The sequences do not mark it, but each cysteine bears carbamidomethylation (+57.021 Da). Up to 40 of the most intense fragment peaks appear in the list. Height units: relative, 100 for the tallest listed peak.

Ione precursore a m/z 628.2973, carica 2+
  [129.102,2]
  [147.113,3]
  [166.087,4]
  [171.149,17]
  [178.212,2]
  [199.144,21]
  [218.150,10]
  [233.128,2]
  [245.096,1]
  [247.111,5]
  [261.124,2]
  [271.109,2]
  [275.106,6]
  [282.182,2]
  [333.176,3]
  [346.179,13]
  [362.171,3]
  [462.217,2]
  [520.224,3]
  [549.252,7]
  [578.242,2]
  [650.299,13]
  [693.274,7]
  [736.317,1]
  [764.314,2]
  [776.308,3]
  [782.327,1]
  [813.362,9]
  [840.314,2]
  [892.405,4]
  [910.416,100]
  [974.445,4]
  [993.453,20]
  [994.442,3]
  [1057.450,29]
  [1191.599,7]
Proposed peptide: VVM[+15.9949]PYTSEDAK
Probability: 99%
Chemical formula: C54H86N12O20S | Explained intensity: 89% | Cleavages seen: 9 of 10 | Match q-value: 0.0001 | Protein match: Pyruvate dehydrogenase E1 component subunit beta (LOC113496524, A0A7E5VTA1) | Organism: Trichoplusia ni | Order taken from the database: none
Peaks accounted for:
147.113,y1 +K
218.150,y2 +A
333.176,y3 +D
462.217,y4 +E
549.252,y5 +S
650.299,y6 +T
813.362,y7 +Y
910.416,y8 +P
1057.450,y9 +M[+15.9949]
199.144,b2 +VV
346.179,b3 +M[+15.9949]
129.102,y1-H2O
892.405,y8-H2O
993.453,y9-CH4SO
520.224,y9-H2O(2+)
282.182,b3-CH4SO
974.445,b9-CH4SO
171.149,a2
233.128,int PY-CO
245.096,int M[+15.9949]P
247.111,int VM[+15.9949]
261.124,int PY
362.171,int PYT
578.242,int PYTSE
693.274,int PYTSED

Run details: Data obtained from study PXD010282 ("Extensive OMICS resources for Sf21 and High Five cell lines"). The study's record names Spodoptera frugiperda and Trichoplusia ni. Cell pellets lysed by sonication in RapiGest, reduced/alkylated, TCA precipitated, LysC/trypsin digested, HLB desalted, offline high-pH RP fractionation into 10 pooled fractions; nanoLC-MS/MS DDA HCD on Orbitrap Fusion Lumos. Sample conditions: strain: High Five; material: cells; extract: tryptic peptides, high pH reversed-phase prefractionated; method: MaxQuant Andromeda peak list, HCD FTMS. The proteins had been digested by trypsin. Fragments with a clear isotope pattern were recalculated as singly charged ions.